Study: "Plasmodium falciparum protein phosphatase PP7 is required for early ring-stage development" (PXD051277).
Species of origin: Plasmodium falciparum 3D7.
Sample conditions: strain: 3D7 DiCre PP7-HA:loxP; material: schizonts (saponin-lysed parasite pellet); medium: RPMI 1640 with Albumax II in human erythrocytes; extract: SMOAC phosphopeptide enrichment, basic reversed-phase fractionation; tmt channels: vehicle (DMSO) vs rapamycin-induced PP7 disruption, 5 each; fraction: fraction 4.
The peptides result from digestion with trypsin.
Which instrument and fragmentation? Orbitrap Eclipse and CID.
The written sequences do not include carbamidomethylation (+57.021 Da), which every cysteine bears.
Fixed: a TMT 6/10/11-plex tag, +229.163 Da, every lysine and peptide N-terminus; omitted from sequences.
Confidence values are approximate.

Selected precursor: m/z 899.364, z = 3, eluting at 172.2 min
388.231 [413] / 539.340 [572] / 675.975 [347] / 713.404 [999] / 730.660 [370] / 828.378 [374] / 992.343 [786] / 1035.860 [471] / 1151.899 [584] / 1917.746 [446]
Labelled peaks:
539.34	y2
713.40	y4
Call: IFS[+79.9663]DDDES[+79.9663]EES[+79.9663]FLSSYK
Probability correct: 35%
Competing matches: something unlisted (65%)